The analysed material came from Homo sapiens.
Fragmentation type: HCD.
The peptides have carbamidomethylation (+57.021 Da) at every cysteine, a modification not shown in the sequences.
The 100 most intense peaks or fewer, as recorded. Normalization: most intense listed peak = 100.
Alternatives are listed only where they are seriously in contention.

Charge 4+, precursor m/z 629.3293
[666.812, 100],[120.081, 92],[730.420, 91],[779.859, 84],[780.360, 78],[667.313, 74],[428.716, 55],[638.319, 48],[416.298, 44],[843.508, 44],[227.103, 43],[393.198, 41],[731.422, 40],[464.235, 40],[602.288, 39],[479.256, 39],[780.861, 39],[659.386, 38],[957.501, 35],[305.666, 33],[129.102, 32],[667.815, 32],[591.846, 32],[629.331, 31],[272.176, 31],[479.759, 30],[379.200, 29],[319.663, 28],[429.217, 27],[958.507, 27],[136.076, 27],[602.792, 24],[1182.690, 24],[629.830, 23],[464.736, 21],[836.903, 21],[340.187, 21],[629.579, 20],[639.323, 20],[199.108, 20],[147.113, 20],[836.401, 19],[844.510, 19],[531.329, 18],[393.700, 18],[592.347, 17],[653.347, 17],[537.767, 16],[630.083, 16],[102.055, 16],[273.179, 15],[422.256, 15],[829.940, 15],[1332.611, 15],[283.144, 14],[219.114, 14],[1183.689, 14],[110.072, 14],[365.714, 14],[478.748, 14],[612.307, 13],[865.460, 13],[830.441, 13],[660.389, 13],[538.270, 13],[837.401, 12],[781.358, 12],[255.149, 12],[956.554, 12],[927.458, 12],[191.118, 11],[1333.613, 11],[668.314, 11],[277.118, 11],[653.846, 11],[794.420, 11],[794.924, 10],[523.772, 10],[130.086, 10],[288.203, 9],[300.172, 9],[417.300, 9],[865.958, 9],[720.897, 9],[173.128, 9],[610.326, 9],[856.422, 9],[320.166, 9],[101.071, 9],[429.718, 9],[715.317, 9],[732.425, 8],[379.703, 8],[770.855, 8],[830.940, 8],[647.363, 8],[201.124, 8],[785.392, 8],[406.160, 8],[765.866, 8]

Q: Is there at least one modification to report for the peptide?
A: The answer is no.

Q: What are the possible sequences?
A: MVRGGHFAAFEEPELLAQDIRK (prob. 99%)

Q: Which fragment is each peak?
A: 101.071 immonium Q, 102.055 immonium E, 110.072 immonium H, 120.081 immonium F, 129.102 y1-H2O, 130.086 y1-NH3, 147.113 y1, 191.118 FA-CO internal, 199.108 EP-CO internal, 219.114 FA internal, 227.103 EP internal, 277.118 FE internal, 319.663 b6²⁺, 320.166 b6²⁺ isotope, 340.187 PEL internal, 365.714 y6²⁺, 393.198 b7²⁺, 393.700 b7²⁺ isotope, 406.160 FEE internal, 416.298 y3, 417.300 y3 isotope, 422.256 y7²⁺, 428.716 b8²⁺, 429.217 b8²⁺ isotope, 429.718 b8²⁺ 2nd isotope, 464.235 b9²⁺, 464.736 b9²⁺ isotope, 531.329 y4, 537.767 b10²⁺, 538.270 b10²⁺ isotope, 591.846 y10²⁺, 592.347 y10²⁺ isotope, 602.288 b11²⁺, 602.792 b11²⁺ isotope, 610.326 a6, 629.331 prec⁴⁺, 629.579 prec⁴⁺ isotope, 629.830 prec⁴⁺ 2nd isotope, 630.083 prec⁴⁺ 3rd isotope, 638.319 b6, 639.323 b6 isotope, 647.363 y11-H2O²⁺, 659.386 y5, 660.389 y5 isotope, 666.812 b12²⁺, 667.313 b12²⁺ isotope, 667.815 b12²⁺ 2nd isotope, 668.314 b12²⁺ 3rd isotope, 730.420 y6, 731.422 y6 isotope, 732.425 y6 2nd isotope, 770.855 b14-H2O²⁺, 779.859 b14²⁺, 780.360 b14²⁺ isotope, 780.861 b14²⁺ 2nd isotope, 781.358 b14²⁺ 3rd isotope, 785.392 b7, 794.420 y13²⁺, 794.924 y13²⁺ isotope, 829.940 y14²⁺, 830.441 y14²⁺ isotope, 830.940 y14²⁺ 2nd isotope, 836.401 b15²⁺, 836.903 b15²⁺ isotope, 837.401 b15²⁺ 2nd isotope, 843.508 y7, 844.510 y7 isotope, 856.422 b8, 865.460 y15²⁺, 865.958 y15²⁺ isotope, 927.458 b9, 1182.690 y10, 1183.689 y10 isotope, 1332.611 b12, 1333.613 b12 isotope